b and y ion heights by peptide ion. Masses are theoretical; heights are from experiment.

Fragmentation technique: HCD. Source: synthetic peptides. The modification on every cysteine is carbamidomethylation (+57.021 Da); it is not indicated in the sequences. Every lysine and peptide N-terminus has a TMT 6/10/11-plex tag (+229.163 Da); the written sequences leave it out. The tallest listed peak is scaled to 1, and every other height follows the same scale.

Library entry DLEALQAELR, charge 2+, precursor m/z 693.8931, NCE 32
175.119	0.44 (y1)
288.203	1.00 (y2)
345.197	0.44 (b1)
458.281	0.11 (b2)
587.324	0.33 (b3)
658.361	0.44 (b4)
771.445	0.33 (b5)
800.462	0.22 (y7)
899.504	0.22 (b6)
929.505	0.11 (y8)
970.541	0.22 (b7)
1042.589	0.33 (y9)
1099.583	0.44 (b8)

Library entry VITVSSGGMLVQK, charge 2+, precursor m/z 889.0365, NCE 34
329.239	1.00 (b1)
376.276	0.55 (y1)
442.323	0.61 (b2)
504.334	0.49 (y2)
543.370	0.51 (b3)
603.403	0.27 (y3)
642.439	0.38 (b4)
716.487	0.18 (y4)
729.471	0.26 (b5)
816.503	0.13 (b6)
904.549	0.10 (y6)
930.546	0.16 (b8)
961.570	0.31 (y7)
1048.602	0.27 (y8)
1061.586	0.17 (b9)
1135.634	0.59 (y9)
1174.670	0.21 (b10)
1234.703	0.21 (y10)
1273.739	0.13 (b11)
1335.750	0.42 (y11)
1401.797	0.09 (b12)
1448.834	0.34 (y12)

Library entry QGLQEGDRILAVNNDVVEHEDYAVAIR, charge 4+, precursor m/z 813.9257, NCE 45
175.119	0.80 (y1)
288.203	0.07 (y2)
358.229	0.24 (b1)
359.240	0.12 (y3)
415.250	0.18 (b2)
458.309	0.09 (y4)
528.334	0.24 (b3)
529.346	0.17 (y5)
537.272	0.08 (y9++)
557.296	0.27 (b8++)
613.838	0.17 (b9++)
656.393	0.35 (b4)
670.380	0.36 (b10++)
692.409	0.70 (y6)
705.899	0.70 (b11++)
755.433	0.29 (b12++)
785.435	0.14 (b5)
807.436	0.36 (y7)
812.454	0.30 (b13++)
842.457	0.06 (b6)
869.476	0.10 (b14++)
926.989	1.00 (b15++)
936.479	0.40 (y8)
957.484	0.18 (b7)
976.524	0.08 (b16++)
1073.537	0.30 (y9)
1090.579	0.06 (b18++)
1202.580	0.20 (y10)
1301.648	0.10 (y11)

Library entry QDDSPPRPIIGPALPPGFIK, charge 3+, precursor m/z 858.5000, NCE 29
120.081	0.02 (imm(F))
358.229	0.11 (b1)
376.276	0.31 (y1)
395.755	0.07 (y5++)
444.281	0.84 (y6++)
473.256	0.19 (b2)
489.360	0.12 (y2)
513.264	0.12 (b7++)
588.283	0.76 (b3)
618.333	0.03 (b9++)
636.428	0.04 (y3)
674.875	0.06 (b10++)
675.315	0.13 (b4)
693.450	0.07 (y4)
703.385	0.06 (b11++)
751.912	0.03 (b12++)
787.430	0.29 (b13++)
790.502	0.28 (y5)
843.972	0.75 (b14++)
887.555	0.87 (y6)
892.499	0.13 (b15++)
901.566	0.02 (y15++)
950.093	0.18 (y16++)
969.536	0.04 (b17++)
993.609	1.00 (y17++)
1000.639	0.04 (y7)
1043.070	0.09 (b18++)
1051.122	0.23 (y18++)
1071.676	0.04 (y8)
1099.612	0.14 (b19++)
1108.636	0.14 (y19++)
1168.729	0.04 (y9)
1225.751	0.07 (y10)
1348.742	0.03 (b10)
1548.972	0.04 (y13)
1573.854	0.03 (b13)
1686.938	0.22 (b14)

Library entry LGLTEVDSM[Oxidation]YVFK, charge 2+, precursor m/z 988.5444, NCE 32
343.254	0.06 (b1)
376.276	0.09 (y1)
400.276	0.04 (b2)
513.360	0.06 (b3)
523.344	0.09 (y2)
614.407	0.03 (b4)
622.413	0.03 (y3)
743.450	0.06 (b5)
785.476	0.02 (y4)
842.518	0.04 (b6)
957.545	1.00 (b7)
1019.543	0.02 (y6)
1044.578	0.01 (b8)

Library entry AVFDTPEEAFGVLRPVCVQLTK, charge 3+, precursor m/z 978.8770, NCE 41
301.207	0.95 (b1)
376.276	0.35 (y1)
400.276	0.57 (b2)
477.323	0.27 (y2)
547.344	0.18 (b3)
590.407	0.19 (y3)
662.371	1.00 (b4)
665.397	0.01 (y9++)
718.466	0.13 (y4)
721.939	0.02 (y10++)
763.419	0.38 (b5)
771.474	0.02 (y11++)
799.984	0.03 (y12++)
817.534	0.06 (y5)
860.472	0.01 (b6)
873.518	0.03 (y13++)
881.472	0.02 (b14++)
909.037	0.08 (y14++)
973.558	0.06 (y15++)
977.565	0.08 (y6)
979.533	0.17 (b16++)
989.514	0.08 (b7)
1038.080	0.01 (y16++)
1059.548	0.01 (b17++)
1076.634	0.02 (y7)
1086.606	0.13 (y17++)
1109.082	0.01 (b18++)
1118.557	0.08 (b8)
1137.130	0.11 (y18++)
1173.112	0.03 (b19++)
1173.686	0.21 (y8)
1189.594	0.07 (b9)
1194.643	0.03 (y19++)
1268.178	0.05 (y20++)
1317.712	0.03 (y21++)
1336.662	0.03 (b10)
1393.684	0.04 (b11)
1492.752	0.03 (b12)
1598.961	0.02 (y12)